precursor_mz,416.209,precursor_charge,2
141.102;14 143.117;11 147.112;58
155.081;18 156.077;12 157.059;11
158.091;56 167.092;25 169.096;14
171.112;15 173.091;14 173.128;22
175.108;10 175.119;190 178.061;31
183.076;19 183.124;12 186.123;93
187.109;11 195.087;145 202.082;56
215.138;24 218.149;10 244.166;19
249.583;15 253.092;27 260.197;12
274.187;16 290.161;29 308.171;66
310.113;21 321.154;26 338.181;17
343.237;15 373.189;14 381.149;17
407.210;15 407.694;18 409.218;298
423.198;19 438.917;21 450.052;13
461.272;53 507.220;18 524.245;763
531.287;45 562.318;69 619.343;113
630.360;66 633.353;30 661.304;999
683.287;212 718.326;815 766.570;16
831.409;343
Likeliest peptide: LGHDAYR
Confidence: 0.99
Next best: nothing close
Molecular formula: C36H54N12O11
Share of listed intensity explained: 77%
Cleavages seen: 6 of 6
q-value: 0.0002
Protein: Protein SON (SON, P18583)
Residues: 937-943
Taxon: Homo sapiens
Peak identities: a2+ (143.117), y1-NH3+ (158.091), internal GH-CO (167.092), b2+ (171.112), y1+ (175.119), internal GH (195.087), internal HD (253.092), b3-H2O+ (290.161), b3+ (308.171), internal GHD (310.113), y2-NH3+ (321.154), y2+ (338.181), internal GHDA (381.149), p-NH3++ (407.694), y3+ (409.218), b4+ (423.198), y4-NH3+ (507.220), y4+ (524.245), y5+ (661.304), y6+ (718.326), p+ (831.409)

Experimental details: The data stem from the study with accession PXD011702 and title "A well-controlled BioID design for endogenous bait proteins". Species: Homo sapiens. Sample conditions: strain: HCT116; material: cells; treatment: doxorubicin and biotin; dose: doxorubicin 1 µM; biotin 50 µM; time: 24 h; medium: McCoy's 5A with dialyzed FBS; extract: streptavidin enrichment of biotinylated proteins. Cleavage enzyme: trypsin. Note that the instrument was Q Exactive. Processing: isotope clusters collapsed and converted to charge 1; other peaks left as measured.